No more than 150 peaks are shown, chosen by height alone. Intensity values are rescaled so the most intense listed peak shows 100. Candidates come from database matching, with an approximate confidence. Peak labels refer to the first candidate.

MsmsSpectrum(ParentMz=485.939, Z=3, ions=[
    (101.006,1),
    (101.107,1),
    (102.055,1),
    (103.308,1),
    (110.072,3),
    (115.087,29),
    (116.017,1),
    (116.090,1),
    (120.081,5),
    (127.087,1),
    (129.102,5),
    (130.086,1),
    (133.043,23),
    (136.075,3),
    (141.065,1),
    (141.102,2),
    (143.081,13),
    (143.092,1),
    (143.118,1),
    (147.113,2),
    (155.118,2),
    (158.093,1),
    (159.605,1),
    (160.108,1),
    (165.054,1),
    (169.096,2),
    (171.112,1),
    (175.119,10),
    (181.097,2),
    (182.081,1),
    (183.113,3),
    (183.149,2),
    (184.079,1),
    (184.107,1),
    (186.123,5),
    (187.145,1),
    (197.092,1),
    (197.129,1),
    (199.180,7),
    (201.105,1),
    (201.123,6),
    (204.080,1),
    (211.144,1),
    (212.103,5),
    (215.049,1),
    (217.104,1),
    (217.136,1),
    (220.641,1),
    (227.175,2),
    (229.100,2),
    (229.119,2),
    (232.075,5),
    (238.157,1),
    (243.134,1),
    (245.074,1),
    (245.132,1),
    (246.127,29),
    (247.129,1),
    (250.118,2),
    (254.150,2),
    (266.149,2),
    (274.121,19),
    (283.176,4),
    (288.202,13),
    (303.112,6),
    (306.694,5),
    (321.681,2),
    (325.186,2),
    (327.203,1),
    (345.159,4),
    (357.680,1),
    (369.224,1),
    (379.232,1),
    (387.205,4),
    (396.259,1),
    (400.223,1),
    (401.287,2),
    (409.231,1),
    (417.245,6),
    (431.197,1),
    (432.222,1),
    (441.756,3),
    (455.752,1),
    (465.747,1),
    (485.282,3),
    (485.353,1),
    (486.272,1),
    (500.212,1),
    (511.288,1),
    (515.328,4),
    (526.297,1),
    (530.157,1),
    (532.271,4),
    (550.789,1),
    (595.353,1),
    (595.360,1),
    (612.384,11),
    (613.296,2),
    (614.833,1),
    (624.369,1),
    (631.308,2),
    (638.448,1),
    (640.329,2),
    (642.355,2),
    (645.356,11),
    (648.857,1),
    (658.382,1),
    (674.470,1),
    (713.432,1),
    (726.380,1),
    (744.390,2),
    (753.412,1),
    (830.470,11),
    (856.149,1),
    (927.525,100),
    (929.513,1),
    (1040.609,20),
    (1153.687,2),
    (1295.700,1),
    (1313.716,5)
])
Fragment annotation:
y1+: 175.119
y2+: 288.202
y3+: 417.245
y4+: 532.271
y5+: 645.356
y6+: 830.470
y7+: 927.525
y8+: 1040.609
y9+: 1153.687
y10+: 1313.716
b2+: 143.081
b3+: 303.112
y1-NH3+: 158.093
y3-NH3+: 400.223
y7-NH3++: 455.752
y10-H2O+: 1295.700
y10-NH3++: 648.857
a2+: 115.087
int LP-CO: 183.149
int LL-CO: 199.180
int LD-CO: 201.123
int AC(cam)-CO: 204.080
int LP: 211.144
int LL: 227.175
int LD: 229.119
int AC(cam): 232.075
int EL: 243.134
int C(cam)L-CO: 246.127
int C(cam)L: 274.121
int PK(cam): 283.176
int AC(cam)L: 345.159
int C(cam)LL: 387.205
int LPK(cam): 396.259
int PK(cam)LD: 511.288
int PK(cam)LDE: 640.329
int PK(cam)LDEL: 753.412
immonium E: 102.055
immonium C(cam): 133.043
a2+ 13C: 116.090
int C(cam)L-CO 13C: 247.129
Call: AAC(cam)LLPK(cam)LDELR [fairly high, 90%]
Modified residues: carbamidomethylation on C3 and carbamidomethylation on K7
Chemical formula: C63H110N18O19S
Monoisotopic mass: 1454.7915 Da
Intensity explained: 75%
Backbone bonds with an ion: 10 of 11
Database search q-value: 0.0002
Taxon: Homo sapiens
Measured neutral mass: 1454.795 Da
Residues the ladder does not order: none

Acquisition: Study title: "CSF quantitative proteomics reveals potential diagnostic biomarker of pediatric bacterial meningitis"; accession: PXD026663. Source species: Homo sapiens. Sample details: material: cerebrospinal fluid. The protease used was trypsin. Data were collected on Q Exactive. Where isotope peaks gave a fragment's charge, it was converted to its singly charged m/z.